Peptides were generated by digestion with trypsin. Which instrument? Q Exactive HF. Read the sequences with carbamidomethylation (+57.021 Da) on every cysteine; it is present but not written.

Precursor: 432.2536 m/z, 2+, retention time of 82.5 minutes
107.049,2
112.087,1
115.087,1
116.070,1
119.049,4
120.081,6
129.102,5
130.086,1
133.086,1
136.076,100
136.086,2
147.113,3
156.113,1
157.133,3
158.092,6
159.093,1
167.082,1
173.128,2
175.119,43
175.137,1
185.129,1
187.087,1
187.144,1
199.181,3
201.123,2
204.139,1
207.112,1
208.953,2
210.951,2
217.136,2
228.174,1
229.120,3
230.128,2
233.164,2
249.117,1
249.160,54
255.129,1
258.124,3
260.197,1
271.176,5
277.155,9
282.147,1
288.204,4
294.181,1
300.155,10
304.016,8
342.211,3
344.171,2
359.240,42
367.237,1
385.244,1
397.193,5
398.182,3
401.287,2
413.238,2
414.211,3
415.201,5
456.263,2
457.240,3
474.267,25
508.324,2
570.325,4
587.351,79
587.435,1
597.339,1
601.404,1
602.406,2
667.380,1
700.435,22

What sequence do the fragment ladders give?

The neutral mass calculated from the precursor m/z 432.2536 and charge 2+ is 862.493 Da.

y fragments, read from the C-terminus, starting with one water and one proton (19.018):
y1 175.119: +156.101 = R
y2 288.204: +113.085 = L/I
y3 359.240: +71.036 = A
y4 474.267: +115.027 = D
y5 587.351: +113.084 = L/I
y6 700.435: +113.084 = L/I
Taking the last y ion from MH+ leaves 163.06 = Y

Result: YLLDAIR, 862.491 Da (calculated). Note that the steps do not separate L from I.

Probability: 99%
Peak assignments:
imm(R-17)	112.09
imm(Y)	136.08
int. AI-28	157.13
y1-17	158.09
y1	175.12
int. AI	185.13
int. LD-28	201.12
int. LD	229.12
a2	249.16
y2-17	271.18
b2	277.16
y2	288.20
y5(2+)	294.18
int. LDA	300.16
y3-17	342.21
y3	359.24
int. LLDA	413.24
y4-17	457.24
y4	474.27
y5-17	570.33
y5	587.35
y6	700.44